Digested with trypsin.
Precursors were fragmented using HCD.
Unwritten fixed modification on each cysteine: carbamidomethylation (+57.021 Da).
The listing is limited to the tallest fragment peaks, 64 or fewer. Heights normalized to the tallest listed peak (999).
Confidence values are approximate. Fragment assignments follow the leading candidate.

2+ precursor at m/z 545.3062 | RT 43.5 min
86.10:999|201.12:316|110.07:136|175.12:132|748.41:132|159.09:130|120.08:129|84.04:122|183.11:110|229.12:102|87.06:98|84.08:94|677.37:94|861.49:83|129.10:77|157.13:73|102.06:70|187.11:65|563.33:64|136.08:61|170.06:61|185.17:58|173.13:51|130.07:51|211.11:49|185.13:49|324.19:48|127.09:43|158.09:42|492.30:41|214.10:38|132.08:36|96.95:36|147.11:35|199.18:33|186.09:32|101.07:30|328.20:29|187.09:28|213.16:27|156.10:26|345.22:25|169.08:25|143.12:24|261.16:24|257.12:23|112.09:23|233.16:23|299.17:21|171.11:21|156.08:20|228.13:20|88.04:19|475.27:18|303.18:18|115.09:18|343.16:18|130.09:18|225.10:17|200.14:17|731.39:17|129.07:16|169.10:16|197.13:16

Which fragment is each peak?
84.04 = immonium E-H2O, 86.10 = immonium L/I, 87.06 = immonium N, 102.06 = a1+, 112.09 = immonium R-NH3, 120.08 = immonium F, 143.12 = int(GL-CO), 157.13 = int(LA-CO), 158.09 = y1-NH3+, 171.11 = int(GL), 175.12 = y1+, 185.13 = int(LA), 185.17 = int(VL-CO), 186.09 = int(AN), 201.12 = a2+, 211.11 = b2-H2O+, 213.16 = int(VL), 229.12 = b2+, 257.12 = int(ANA), 299.17 = int(LAN), 324.19 = b3-H2O+, 328.20 = y3-NH3+, 345.22 = y3+, 475.27 = y4-NH3+, 492.30 = y4+, 563.33 = y5+, 677.37 = y6+, 731.39 = y7-NH3+, 748.41 = y7+, 861.49 = y8+

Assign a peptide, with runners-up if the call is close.
EVLANAFGLR, firm